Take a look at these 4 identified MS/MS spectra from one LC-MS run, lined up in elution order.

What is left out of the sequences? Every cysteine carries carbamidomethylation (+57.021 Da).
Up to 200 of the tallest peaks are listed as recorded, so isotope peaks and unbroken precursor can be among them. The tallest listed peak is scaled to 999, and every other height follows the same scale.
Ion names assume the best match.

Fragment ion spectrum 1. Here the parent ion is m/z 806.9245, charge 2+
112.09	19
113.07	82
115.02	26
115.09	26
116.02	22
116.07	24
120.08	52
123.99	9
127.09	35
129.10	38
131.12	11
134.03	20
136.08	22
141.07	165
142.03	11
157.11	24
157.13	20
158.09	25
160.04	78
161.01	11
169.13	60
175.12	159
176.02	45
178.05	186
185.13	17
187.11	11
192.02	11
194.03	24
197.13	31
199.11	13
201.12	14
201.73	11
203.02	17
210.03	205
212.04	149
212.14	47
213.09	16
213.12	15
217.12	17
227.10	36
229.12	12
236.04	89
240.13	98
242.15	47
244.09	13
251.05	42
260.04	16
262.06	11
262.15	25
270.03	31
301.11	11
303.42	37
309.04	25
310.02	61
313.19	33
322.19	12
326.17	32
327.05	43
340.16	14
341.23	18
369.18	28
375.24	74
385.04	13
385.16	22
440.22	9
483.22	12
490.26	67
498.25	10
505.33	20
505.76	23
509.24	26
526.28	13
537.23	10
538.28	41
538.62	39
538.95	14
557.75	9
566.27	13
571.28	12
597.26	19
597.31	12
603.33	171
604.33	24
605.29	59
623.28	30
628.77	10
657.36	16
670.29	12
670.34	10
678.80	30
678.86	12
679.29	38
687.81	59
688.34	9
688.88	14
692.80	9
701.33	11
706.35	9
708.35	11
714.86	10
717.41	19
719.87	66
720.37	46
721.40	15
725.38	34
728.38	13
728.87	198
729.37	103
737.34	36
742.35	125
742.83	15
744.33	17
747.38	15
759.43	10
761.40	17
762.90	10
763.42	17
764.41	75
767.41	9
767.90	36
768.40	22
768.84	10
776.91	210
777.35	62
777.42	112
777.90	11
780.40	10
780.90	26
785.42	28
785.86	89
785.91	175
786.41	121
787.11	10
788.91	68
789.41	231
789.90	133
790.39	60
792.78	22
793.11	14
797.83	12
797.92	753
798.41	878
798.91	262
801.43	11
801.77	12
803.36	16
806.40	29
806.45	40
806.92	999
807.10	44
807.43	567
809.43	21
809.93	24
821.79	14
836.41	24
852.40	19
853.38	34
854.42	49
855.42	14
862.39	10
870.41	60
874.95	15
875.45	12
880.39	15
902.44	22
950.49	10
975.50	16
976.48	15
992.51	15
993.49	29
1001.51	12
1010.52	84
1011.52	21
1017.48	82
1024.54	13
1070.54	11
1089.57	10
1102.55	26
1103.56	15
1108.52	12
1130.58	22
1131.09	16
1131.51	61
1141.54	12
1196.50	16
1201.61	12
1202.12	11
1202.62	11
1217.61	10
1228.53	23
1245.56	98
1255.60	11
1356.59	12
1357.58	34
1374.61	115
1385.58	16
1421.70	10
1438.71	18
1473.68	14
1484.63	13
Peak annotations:
* 175.12 = y1 +R
* 322.19 = y2 +F
* 526.28 = y4 +FG
* 597.31 = y5 +A
* 725.38 = y6 +Q
* 854.42 = y7 +E
* 1010.52 = y8 +R
* 505.76 = y8++
* 714.86 = y11++ +RFD
* 185.13 = b2 +AL
* 341.23 = b3 +R
* 603.33 = b5 +FD
* 759.43 = b6 +R
* 1438.71 = b12
* 719.87 = b12++
* 157.11 = y1-H2O
* 158.09 = y1-NH3
* 708.35 = y6-NH3
* 836.41 = y7-H2O
* 992.51 = y8-H2O
* 993.49 = y8-NH3
* 1108.52 = y9-NH3
* 1255.60 = y10-NH3
* 706.35 = y11-NH3++
* 762.90 = y12-NH3++
* 1070.54 = b9-NH3
* 1217.61 = b10-NH3
* 1421.70 = b12-NH3
* 157.13 = a2
* 797.92 = prec-H2O++
* 798.41 = prec-NH3++
* 806.92 = prec++
* 112.09 = Imm-R-NH3
* 120.08 = Imm-F
* 604.33 = b5 iso1
* 720.37 = b12++ iso1
* 798.91 = prec-NH3++ iso1
* 807.43 = prec++ iso1
* 855.42 = y7 iso1
* 1011.52 = y8 iso1
Best hit: ALRFDREQAFGFR
ID confidence: 0.99
Other contenders: -
From protein: Urease subunit beta (ureB, A0A0S4KYM1)
Measured neutral mass: 1611.834 Da
Residues whose order the peaks leave open: A1-L2, F4-D5, F10-G11

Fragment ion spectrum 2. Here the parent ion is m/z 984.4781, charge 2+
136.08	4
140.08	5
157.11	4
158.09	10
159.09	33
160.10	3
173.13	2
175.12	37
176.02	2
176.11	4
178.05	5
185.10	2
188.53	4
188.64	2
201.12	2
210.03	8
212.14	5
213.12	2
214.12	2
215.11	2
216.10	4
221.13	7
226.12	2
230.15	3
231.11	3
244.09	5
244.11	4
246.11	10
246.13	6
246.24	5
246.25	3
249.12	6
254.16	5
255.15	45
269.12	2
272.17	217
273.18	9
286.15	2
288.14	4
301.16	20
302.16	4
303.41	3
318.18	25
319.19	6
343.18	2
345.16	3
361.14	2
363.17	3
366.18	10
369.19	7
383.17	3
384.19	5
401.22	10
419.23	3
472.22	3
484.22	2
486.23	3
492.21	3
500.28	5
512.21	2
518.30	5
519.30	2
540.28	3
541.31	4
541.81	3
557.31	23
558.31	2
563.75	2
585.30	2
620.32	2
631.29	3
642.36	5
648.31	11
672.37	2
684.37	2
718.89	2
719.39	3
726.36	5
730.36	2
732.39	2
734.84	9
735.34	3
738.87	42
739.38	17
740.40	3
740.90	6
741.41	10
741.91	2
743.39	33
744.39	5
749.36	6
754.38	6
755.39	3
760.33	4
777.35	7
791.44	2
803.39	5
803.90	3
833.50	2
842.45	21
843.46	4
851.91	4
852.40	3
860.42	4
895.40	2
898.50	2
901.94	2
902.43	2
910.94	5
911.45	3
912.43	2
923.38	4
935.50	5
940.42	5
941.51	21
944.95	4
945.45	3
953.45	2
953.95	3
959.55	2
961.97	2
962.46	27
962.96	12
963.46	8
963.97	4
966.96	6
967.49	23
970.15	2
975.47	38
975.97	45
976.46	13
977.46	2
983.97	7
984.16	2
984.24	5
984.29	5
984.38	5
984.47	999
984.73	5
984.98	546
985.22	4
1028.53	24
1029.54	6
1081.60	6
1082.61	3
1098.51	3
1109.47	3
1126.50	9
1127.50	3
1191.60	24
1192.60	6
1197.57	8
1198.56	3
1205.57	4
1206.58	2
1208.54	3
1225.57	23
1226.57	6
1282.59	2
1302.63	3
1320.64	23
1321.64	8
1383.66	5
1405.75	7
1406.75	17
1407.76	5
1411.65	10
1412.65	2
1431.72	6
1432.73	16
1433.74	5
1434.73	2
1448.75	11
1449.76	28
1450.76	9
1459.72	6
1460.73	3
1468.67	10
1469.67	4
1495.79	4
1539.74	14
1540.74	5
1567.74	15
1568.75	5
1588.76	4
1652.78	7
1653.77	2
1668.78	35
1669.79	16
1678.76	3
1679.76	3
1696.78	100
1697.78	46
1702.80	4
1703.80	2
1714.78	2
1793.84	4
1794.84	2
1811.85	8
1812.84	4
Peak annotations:
* 175.12 = y1 +R
* 272.17 = y2 +P
* 401.22 = y3 +E
* 500.28 = y4 +V
* 557.31 = y5 +G
* 743.39 = y6 +W
* 842.45 = y7 +V
* 1028.53 = y8 +W
* 1191.60 = y9 +Y
* 1320.64 = y10 +E
* 738.87 = y11++ +R
* 803.39 = y12++ +E
* 860.42 = y13++ +N
* 910.94 = y14++ +T
* 249.12 = b2 +FT
* 363.17 = b3 +N
* 492.21 = b4 +E
* 648.31 = b5 +R
* 777.35 = b6 +E
* 940.42 = b7 +Y
* 1126.50 = b8 +W
* 563.75 = b8++
* 1225.57 = b9 +V
* 1411.65 = b10 +W
* 1468.67 = b11 +G
* 734.84 = b11++
* 1567.74 = b12 +V
* 1696.78 = b13 +E
* 1793.84 = b14 +P
* 157.11 = y1-H2O
* 158.09 = y1-NH3
* 254.16 = y2-H2O
* 255.15 = y2-NH3
* 384.19 = y3-NH3
* 540.28 = y5-NH3
* 726.36 = y6-NH3
* 1302.63 = y10-H2O
* 1459.72 = y11-NH3
* 730.36 = y11-NH3++
* 1588.76 = y12-NH3
* 1702.80 = y13-NH3
* 851.91 = y13-NH3++
* 901.94 = y14-H2O++
* 231.11 = b2-H2O
* 345.16 = b3-H2O
* 631.29 = b5-NH3
* 760.33 = b6-NH3
* 923.38 = b7-NH3
* 1109.47 = b8-NH3
* 1208.54 = b9-NH3
* 1678.76 = b13-H2O
* 221.13 = a2
* 620.32 = a5
* 749.36 = a6
* 912.43 = a7
* 1098.51 = a8
* 1197.57 = a9
* 1383.66 = a10
* 1539.74 = a12
* 1668.78 = a13
* 975.47 = prec-H2O++
* 984.47 = prec++
* 216.10 = internal-TN
* 244.09 = internal-NE
* 244.11 = internal-WG
* 286.15 = internal-WV
* 343.18 = internal-VWG
* 472.22 = internal-WGVE
* 136.08 = Imm-Y
* 159.09 = Imm-W
* 160.10 = Imm-W iso1
* 273.18 = y2 iso1
* 558.31 = y5 iso1
* 735.34 = b11++ iso1
* 739.38 = y11++ iso1
* 744.39 = y6 iso1
* 803.90 = y12++ iso1
* 843.46 = y7 iso1
* 852.40 = y13-NH3++ iso1
* 911.45 = y14++ iso1
* 975.97 = prec-H2O++ iso1
* 976.46 = prec-H2O++ iso2
* 984.98 = prec++ iso1
* 1029.54 = y8 iso1
* 1127.50 = b8 iso1
* 1192.60 = y9 iso1
* 1198.56 = a9 iso1
* 1226.57 = b9 iso1
* 1321.64 = y10 iso1
* 1412.65 = b10 iso1
* 1460.73 = y11-NH3 iso1
* 1469.67 = b11 iso1
* 1540.74 = a12 iso1
* 1568.75 = b12 iso1
* 1669.79 = a13 iso1
* 1679.76 = b13-H2O iso1
* 1697.78 = b13 iso1
* 1703.80 = y13-NH3 iso1
* 1794.84 = b14 iso1
Best hit: FTNEREYWVWGVEPR
ID confidence: 0.99
Other contenders: -
From protein: Putative Iron(III) dicitrate transport protein FecA (NITINOP_1884, A0A0S4KUJ1)
Measured neutral mass: 1966.942 Da
Residues whose order the peaks leave open: none

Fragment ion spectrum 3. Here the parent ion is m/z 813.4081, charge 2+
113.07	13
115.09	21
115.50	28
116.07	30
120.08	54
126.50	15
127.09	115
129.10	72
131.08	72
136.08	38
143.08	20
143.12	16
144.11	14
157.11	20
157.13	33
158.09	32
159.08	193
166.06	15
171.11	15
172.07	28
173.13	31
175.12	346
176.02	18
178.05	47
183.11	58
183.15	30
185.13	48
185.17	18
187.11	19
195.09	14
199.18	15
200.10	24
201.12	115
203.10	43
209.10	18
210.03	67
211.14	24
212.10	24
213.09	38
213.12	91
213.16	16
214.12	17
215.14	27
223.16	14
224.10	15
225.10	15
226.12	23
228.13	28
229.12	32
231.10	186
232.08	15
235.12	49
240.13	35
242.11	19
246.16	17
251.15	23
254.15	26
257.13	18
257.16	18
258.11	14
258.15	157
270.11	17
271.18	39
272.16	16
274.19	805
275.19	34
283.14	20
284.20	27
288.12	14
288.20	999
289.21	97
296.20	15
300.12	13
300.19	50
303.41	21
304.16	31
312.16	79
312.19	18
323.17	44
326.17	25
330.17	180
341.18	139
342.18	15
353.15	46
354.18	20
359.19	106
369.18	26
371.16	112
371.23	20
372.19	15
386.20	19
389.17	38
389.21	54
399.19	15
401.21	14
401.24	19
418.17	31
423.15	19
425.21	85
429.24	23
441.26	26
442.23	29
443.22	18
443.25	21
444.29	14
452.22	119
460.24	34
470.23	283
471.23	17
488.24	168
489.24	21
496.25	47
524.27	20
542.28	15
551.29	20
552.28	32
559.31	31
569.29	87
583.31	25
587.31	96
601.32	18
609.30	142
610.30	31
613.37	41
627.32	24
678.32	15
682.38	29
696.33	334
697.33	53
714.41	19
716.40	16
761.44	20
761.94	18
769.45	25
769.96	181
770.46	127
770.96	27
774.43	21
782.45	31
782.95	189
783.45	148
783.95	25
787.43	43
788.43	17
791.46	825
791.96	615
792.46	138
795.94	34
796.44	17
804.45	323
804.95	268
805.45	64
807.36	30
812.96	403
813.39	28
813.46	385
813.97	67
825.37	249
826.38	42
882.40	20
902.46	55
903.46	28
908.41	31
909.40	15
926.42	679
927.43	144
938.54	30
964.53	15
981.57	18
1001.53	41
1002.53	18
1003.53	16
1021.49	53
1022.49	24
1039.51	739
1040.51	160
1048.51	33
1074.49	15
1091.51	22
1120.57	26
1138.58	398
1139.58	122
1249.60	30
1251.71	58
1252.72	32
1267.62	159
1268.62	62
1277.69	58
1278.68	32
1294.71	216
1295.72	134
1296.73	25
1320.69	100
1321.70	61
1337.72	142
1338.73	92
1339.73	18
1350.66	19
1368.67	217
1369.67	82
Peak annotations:
* 175.12 = y1 +R
* 274.19 = y2 +V
* 389.21 = y3 +D
* 552.28 = y4 +Y
* 609.30 = y5 +G
* 696.33 = y6 +S
* 825.37 = y7 +E
* 926.42 = y8 +T
* 1039.51 = y9 +L
* 1138.58 = y10 +V
* 1267.62 = y11 +E
* 1368.67 = y12 +T
* 159.08 = b2 +SA
* 258.15 = b3 +V
* 359.19 = b4 +T
* 488.24 = b5 +E
* 587.31 = b6 +V
* 157.11 = y1-H2O
* 158.09 = y1-NH3
* 257.16 = y2-NH3
* 372.19 = y3-NH3
* 678.32 = y6-H2O
* 807.36 = y7-H2O
* 908.41 = y8-H2O
* 909.40 = y8-NH3
* 1021.49 = y9-H2O
* 1120.57 = y10-H2O
* 1249.60 = y11-H2O
* 1350.66 = y12-H2O
* 240.13 = b3-H2O
* 341.18 = b4-H2O
* 470.23 = b5-H2O
* 569.29 = b6-H2O
* 682.38 = b7-H2O
* 131.08 = a2
* 460.24 = a5
* 559.31 = a6
* 143.12 = internal-AV-CO
* 171.11 = internal-AV
* 173.13 = internal-VT-CO
* 183.11 = internal-VT-H2O
* 185.17 = internal-VL-CO
* 201.12 = internal-VT
* 203.10 = internal-TE-CO
* 213.09 = internal-TE-H2O
* 213.16 = internal-VL
* 215.14 = internal-LT
* 229.12 = internal-EV
* 231.10 = internal-TE
* 254.15 = internal-AVT-H2O
* 272.16 = internal-AVT
* 312.16 = internal-VTE-H2O
* 330.17 = internal-VTE
* 401.21 = internal-AVTE
* 423.15 = internal-SGYD
* 429.24 = internal-VTEV
* 443.25 = internal-TEVL
* 136.08 = Imm-Y
* 275.19 = y2 iso1
* 342.18 = b4-H2O iso1
* 471.23 = b5-H2O iso1
* 489.24 = b5 iso1
* 610.30 = y5 iso1
* 697.33 = y6 iso1
* 826.38 = y7 iso1
* 927.43 = y8 iso1
* 1022.49 = y9-H2O iso1
* 1040.51 = y9 iso1
* 1139.58 = y10 iso1
* 1268.62 = y11 iso1
* 1369.67 = y12 iso1
Best hit: SAVTEVLTESGYDVR
ID confidence: 0.99
Other contenders: -
From protein: Uncharacterized protein (NITINOP_3201, A0A0S4KXT7)
Measured neutral mass: 1624.802 Da
Residues whose order the peaks leave open: S1-A2

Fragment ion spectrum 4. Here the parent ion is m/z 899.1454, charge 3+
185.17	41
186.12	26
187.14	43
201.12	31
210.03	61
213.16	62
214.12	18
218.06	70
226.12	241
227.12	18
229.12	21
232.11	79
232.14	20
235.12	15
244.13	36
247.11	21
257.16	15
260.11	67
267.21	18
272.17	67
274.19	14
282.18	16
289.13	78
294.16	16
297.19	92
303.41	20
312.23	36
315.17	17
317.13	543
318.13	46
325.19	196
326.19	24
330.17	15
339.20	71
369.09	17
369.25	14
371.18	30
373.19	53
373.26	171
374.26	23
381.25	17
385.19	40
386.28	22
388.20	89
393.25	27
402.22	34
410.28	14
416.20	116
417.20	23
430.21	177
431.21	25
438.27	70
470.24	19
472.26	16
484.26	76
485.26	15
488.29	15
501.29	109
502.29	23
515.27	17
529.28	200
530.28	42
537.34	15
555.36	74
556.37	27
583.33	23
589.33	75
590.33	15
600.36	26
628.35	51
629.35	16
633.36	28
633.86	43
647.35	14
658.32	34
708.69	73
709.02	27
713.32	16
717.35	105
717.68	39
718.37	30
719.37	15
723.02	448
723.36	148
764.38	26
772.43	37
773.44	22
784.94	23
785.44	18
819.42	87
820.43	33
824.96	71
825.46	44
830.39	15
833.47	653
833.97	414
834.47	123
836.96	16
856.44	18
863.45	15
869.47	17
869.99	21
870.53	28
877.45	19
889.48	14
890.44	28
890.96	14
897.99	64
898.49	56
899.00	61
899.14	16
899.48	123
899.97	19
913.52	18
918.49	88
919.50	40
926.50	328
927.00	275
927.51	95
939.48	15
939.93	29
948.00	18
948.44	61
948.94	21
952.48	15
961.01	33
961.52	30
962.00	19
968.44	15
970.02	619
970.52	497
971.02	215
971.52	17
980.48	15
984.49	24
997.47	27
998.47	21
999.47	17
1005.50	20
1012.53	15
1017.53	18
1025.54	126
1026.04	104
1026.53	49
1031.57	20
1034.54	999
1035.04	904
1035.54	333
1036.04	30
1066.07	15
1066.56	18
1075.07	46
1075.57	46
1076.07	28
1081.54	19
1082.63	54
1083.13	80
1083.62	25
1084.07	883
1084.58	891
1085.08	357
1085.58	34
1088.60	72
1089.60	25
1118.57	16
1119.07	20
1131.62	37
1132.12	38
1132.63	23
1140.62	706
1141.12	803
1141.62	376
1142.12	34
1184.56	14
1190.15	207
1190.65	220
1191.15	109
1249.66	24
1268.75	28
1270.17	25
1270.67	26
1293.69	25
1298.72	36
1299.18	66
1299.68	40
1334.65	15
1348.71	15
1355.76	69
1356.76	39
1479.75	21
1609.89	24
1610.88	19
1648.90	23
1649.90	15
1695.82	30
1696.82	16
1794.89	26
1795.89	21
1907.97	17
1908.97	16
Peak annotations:
* 274.19 = y2 +VR
* 373.26 = y3 +V
* 488.29 = y4 +D
* 589.33 = y5 +T
* 718.37 = y6 +E
* 819.42 = y7 +T
* 918.49 = y8 +V
* 1031.57 = y9 +I
* 1088.60 = y10 +G
* 1355.76 = y13 +GPI
* 784.94 = y15++ +GR
* 833.47 = y16++ +P
* 926.50 = y18++ +GE
* 970.02 = y19++ +S
* 1034.54 = y20++ +E
* 1084.07 = y21++ +V
* 1140.62 = y22++ +L
* 1190.15 = y23++ +V
* 1270.17 = y24++ +C
* 317.13 = b3 +VGC
* 416.20 = b4 +V
* 529.28 = b5 +L
* 628.35 = b6 +V
* 1184.56 = b12
* 257.16 = y2-NH3
* 1648.90 = y16-NH3
* 824.96 = y16-NH3++
* 961.01 = y19-H2O++
* 1025.54 = y20-H2O++
* 1075.07 = y21-H2O++
* 289.13 = a3
* 388.20 = a4
* 501.29 = a5
* 600.36 = a6
* 899.14 = prec+++
* 185.17 = internal-VL-CO
* 201.12 = internal-VT
* 213.16 = internal-VL
* 218.06 = internal-GC
* 229.12 = internal-VE
* 232.11 = internal-CV-CO
* 260.11 = internal-CV
* 312.23 = internal-VLV
* 325.19 = internal-GPIG
* 330.17 = internal-VTE
* 373.19 = internal-CVL
* 381.25 = internal-PIGI
* 430.21 = internal-GCVL
* 431.21 = internal-VTET
* 472.26 = internal-CVLV
* 318.13 = b3 iso1
* 326.19 = internal-GPIG iso1
* 374.26 = y3 iso1
* 417.20 = b4 iso1
* 502.29 = a5 iso1
* 530.28 = b5 iso1
* 590.33 = y5 iso1
* 629.35 = b6 iso1
* 719.37 = y6 iso1
* 785.44 = y15++ iso1
* 820.43 = y7 iso1
* 825.46 = y16-NH3++ iso1
* 833.97 = y16++ iso1
* 834.47 = y16++ iso2
* 919.50 = y8 iso1
* 927.00 = y18++ iso1
* 927.51 = y18++ iso2
* 961.52 = y19-H2O++ iso1
* 970.52 = y19++ iso1
* 971.02 = y19++ iso2
* 971.52 = y19++ iso3
* 1026.04 = y20-H2O++ iso1
* 1026.53 = y20-H2O++ iso2
* 1035.04 = y20++ iso1
* 1035.54 = y20++ iso2
* 1036.04 = y20++ iso3
* 1075.57 = y21-H2O++ iso1
* 1076.07 = y21-H2O++ iso2
* 1084.58 = y21++ iso1
* 1085.08 = y21++ iso2
* 1085.58 = y21++ iso3
* 1089.60 = y10 iso1
* 1141.12 = y22++ iso1
* 1141.62 = y22++ iso2
* 1142.12 = y22++ iso3
* 1190.65 = y23++ iso1
* 1191.15 = y23++ iso2
* 1270.67 = y24++ iso1
* 1356.76 = y13 iso1
* 1649.90 = y16-NH3 iso1
Best hit: VGCVLVESGEPGRGPIGIVTETDVVR
ID confidence: 0.99
Other contenders: -
From protein: CBS domain-containing protein (NITINOP_0591, A0A0S4KQX0)
Measured neutral mass: 2694.414 Da
Residues whose order the peaks leave open: V1-G2, G9-E10, G14-I16, V25-R26

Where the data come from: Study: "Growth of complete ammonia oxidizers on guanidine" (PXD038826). This one is from Candidatus Nitrospira inopinata. Enzyme used for proteolysis: trypsin. Mass spectrometer Q Exactive HF, fragmentation HCD.